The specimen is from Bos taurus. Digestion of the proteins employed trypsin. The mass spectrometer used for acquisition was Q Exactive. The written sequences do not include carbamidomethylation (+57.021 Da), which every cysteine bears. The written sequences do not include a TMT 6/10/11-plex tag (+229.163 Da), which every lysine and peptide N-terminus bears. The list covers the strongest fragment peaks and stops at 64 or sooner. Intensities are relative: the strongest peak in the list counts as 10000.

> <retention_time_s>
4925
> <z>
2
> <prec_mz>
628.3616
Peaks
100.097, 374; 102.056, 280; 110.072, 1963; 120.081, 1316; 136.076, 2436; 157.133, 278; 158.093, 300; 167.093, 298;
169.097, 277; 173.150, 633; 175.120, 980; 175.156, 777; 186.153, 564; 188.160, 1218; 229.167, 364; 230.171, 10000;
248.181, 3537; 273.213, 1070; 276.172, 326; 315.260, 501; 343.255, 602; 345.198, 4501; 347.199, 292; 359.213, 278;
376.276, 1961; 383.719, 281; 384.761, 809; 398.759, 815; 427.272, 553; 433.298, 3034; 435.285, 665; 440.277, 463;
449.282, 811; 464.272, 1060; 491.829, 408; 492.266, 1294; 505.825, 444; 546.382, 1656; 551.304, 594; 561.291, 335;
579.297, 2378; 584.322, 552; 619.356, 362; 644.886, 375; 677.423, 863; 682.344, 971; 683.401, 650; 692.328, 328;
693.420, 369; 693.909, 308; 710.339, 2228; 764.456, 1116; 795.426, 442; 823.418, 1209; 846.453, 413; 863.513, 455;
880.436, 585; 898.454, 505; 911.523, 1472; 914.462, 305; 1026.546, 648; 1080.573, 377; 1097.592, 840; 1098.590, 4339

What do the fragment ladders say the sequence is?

Converting the precursor at m/z 628.3616 (2+) to neutral mass gives 1254.709 Da.

y ions, from the C-terminus, starting at water plus a proton (19.018):
y1 376.276: +357.258 = K(+229.16)
y2 433.298: +57.022 = G
y3 546.382: +113.084 = L/I
y4 677.423: +131.041 = M
y5 764.456: +87.033 = S
y6 911.523: +147.067 = F
Final y -> MH+: 344.19 = D with the terminal +229.16

Reading the b ions from the N-terminus, with a proton (1.007) as the start:
b1 345.198: +344.191 = D with the terminal +229.16
b2 492.266: +147.068 = F
b3 579.297: +87.031 = S
b4 710.339: +131.042 = M
b5 823.418: +113.079 = L/I
b6 880.436: +57.018 = G
From the final b ion to the whole peptide (MH+ minus water): 357.27 = K(+229.16)

Peptide match DFSMLGK; calc. mass 1254.705 Da. These steps cannot tell L from I.

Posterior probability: 0.99
Ion assignments: 120.081 imm F; 230.171 tag ion; 345.198 b1; 376.276 y1; 433.298 y2; 464.272 a2; 492.266 b2; 546.382 y3; 551.304 a3; 561.291 b3-H2O; 579.297 b3; 619.356 parent-H2O(2+); 677.423 y4; 682.344 a4; 692.328 b4-H2O; 710.339 b4; 764.456 y5; 795.426 a5; 823.418 b5; 880.436 b6; 911.523 y6